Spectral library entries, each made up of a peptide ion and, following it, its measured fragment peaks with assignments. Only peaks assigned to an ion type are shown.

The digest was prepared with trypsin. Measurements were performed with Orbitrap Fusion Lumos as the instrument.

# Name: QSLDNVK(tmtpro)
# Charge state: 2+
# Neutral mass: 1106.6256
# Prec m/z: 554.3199
mass, rel. int., Annotation
188.103, 0.081, a2
198.087, 0.101, b2-H2O
216.098, 0.062, b2
229.118, 0.025, LD internal
230.077, 0.046, DN internal
305.214, 0.087, cleaved tag
311.172, 0.068, b3-H2O
312.155, 0.049, b3-NH3
329.181, 0.044, b3
343.161, 0.047, LDN internal
426.198, 0.098, b4-H2O
427.183, 0.053, b4-NH3
434.293, 0.021, y1-NH3
444.208, 0.021, b4
451.319, 1.000, y1
540.241, 0.050, b5-H2O
541.224, 0.034, b5-NH3
545.313, 0.131, precursor-H2O(2+)
550.388, 0.239, y2
639.308, 0.022, b6-H2O
646.421, 0.015, y3-H2O
647.405, 0.053, y3-NH3
664.430, 0.220, y3
761.443, 0.020, y4-H2O
762.430, 0.100, y4-NH3
779.456, 0.184, y4
892.539, 0.070, y5
979.574, 0.035, y6
Match probability: 0.99

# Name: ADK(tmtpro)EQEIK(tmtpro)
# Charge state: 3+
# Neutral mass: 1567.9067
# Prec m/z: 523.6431
mass, rel. int., Annotation
240.098, 0.136, EQ-H2O internal
258.108, 0.060, EQ internal
305.214, 0.339, cleaved tag
310.190, 0.055, b3(2+)
374.714, 0.045, b4(2+)
402.252, 0.058, y4-H2O(2+)
429.738, 0.030, b5-H2O(2+)
451.320, 1.000, y1
534.358, 0.044, K(tmtpro)E-CO internal
548.336, 0.187, DK(tmtpro) internal
562.352, 0.138, K(tmtpro)E internal
564.404, 0.547, y2
591.381, 0.051, a3
619.374, 0.396, b3
675.437, 0.075, y3-H2O
677.382, 0.094, DK(tmtpro)E internal
690.412, 0.060, K(tmtpro)EQ internal
693.448, 0.335, y3
720.422, 0.074, a4
730.408, 0.042, b4-H2O
748.415, 0.190, b4
804.479, 0.129, y4-NH3
821.503, 0.032, y4
1005.513, 0.032, b6
Match probability: 0.99

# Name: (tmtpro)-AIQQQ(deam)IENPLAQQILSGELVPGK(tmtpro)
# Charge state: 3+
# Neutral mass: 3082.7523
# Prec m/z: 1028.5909
mass, rel. int., Annotation
183.149, 0.032, PL-CO internal
211.143, 0.033, PL internal
244.092, 0.018, EN internal
257.124, 0.030, QQ internal
282.180, 0.033, PLA internal
328.161, 0.027, AQQ internal
376.250, 0.035, b1
410.239, 0.055, PLAQ internal
451.318, 0.083, y1
489.333, 0.060, b2
508.338, 0.027, y2
538.297, 0.057, PLAQQ internal
605.392, 1.000, y3
617.392, 0.052, b3
651.381, 0.028, PLAQQI internal
704.459, 0.168, y4
745.448, 0.063, b4
817.546, 0.033, y5
874.494, 0.142, b5
987.577, 0.098, b6
1003.605, 0.038, y7
1090.640, 0.037, y8
1116.619, 0.156, b7
1202.673, 0.021, a8
1230.660, 0.274, b8
1440.801, 0.052, b10
1441.802, 0.058, b10 13C
1511.830, 0.038, b11
Match probability: 0.99

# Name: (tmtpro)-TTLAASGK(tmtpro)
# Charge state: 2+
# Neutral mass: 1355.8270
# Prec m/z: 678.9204
mass, rel. int., Annotation
305.215, 0.364, cleaved tag
378.271, 0.146, a1
406.264, 0.344, b1
451.320, 0.596, y1
507.311, 0.501, b2
508.342, 0.522, y2
592.400, 0.268, a3
595.373, 0.856, y3
602.386, 0.140, b3-H2O
620.392, 0.553, b3
666.411, 0.732, y4
669.913, 0.361, precursor-H2O(2+)
691.430, 1.000, b4
734.476, 0.127, a5
737.446, 0.466, y5
762.466, 0.588, b5
849.496, 0.300, b6
850.527, 0.255, y6
951.582, 0.302, y7
Match probability: 0.99

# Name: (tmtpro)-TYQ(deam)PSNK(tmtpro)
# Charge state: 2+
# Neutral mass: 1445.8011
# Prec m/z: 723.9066
mass, rel. int., Annotation
305.215, 0.160, cleaved tag
406.262, 0.343, b1
451.320, 0.278, y1
551.316, 0.122, b2-H2O
565.364, 0.107, y2
569.323, 0.193, b2
652.395, 0.087, y3
670.371, 0.089, a3
698.368, 0.709, b3
714.904, 0.111, precursor-H2O(2+)
749.448, 1.000, y4
878.492, 0.098, y5
1041.555, 0.115, y6
Match probability: 0.99